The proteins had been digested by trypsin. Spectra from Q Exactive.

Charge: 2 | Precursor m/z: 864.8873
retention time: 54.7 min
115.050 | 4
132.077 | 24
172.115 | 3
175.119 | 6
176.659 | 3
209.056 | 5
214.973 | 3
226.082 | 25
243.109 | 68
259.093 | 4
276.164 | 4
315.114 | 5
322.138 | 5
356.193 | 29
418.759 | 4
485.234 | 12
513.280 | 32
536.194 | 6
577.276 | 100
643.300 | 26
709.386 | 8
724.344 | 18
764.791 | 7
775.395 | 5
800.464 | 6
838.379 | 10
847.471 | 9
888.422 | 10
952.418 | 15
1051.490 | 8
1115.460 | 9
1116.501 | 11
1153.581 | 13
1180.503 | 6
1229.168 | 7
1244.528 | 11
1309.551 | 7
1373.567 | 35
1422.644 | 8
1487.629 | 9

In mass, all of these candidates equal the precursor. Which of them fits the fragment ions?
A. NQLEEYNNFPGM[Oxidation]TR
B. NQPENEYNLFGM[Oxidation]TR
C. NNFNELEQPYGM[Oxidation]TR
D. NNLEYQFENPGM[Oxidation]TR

Option A: NQLEEYNNFPGM[Oxidation]TR. Ion matches (b and y): 11 for A, 3 for B, 2 for C and 3 for D.

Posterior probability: 99%
Ion assignments: 175.119 [y1]; 276.164 [y2]; 577.276 [y5]; 724.344 [y6]; 838.379 [y7]; 952.418 [y8]; 1244.528 [y10]; 1373.567 [y11]; 243.109 [b2]; 356.193 [b3]; 485.234 [b4]; 513.280 [y5-CH4SO]; 1051.490 [y9-CH4SO]; 226.082 [b2-NH3]; 259.093 [internal-EE]; 536.194 [internal-EEYN]